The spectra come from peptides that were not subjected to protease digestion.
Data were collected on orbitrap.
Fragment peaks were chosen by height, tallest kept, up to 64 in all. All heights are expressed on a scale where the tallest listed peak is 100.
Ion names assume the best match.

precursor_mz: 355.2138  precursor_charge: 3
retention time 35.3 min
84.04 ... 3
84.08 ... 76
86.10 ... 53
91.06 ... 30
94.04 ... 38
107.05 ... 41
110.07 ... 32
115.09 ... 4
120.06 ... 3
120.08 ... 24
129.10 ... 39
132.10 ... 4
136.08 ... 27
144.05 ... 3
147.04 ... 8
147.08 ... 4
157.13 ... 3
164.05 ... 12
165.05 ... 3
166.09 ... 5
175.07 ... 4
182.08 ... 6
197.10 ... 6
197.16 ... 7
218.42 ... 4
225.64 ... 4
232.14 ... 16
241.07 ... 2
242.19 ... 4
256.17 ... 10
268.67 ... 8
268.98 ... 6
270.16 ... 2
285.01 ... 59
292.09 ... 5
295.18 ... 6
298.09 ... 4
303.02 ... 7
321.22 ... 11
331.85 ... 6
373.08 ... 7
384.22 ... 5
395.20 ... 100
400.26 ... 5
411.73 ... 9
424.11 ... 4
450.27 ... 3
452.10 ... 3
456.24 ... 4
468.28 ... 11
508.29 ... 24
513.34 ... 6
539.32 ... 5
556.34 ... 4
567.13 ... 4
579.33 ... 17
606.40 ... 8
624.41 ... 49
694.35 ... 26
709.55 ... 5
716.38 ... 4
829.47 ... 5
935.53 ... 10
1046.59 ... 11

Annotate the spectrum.
y1 = 182.08; y3 = 395.20; y4 = 508.29; y5 = 579.33; y6 = 694.35; y7++ = 411.73; y8 = 935.53; b2 = 242.19; b5 = 556.34; b4-NH3 = 468.28; b5-NH3 = 539.32; b5-NH3++ = 270.16; imm K-NH3 = 84.08; imm L/I = 86.10; imm Y = 136.08

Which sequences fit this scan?
  KIKDAIGRY, 99%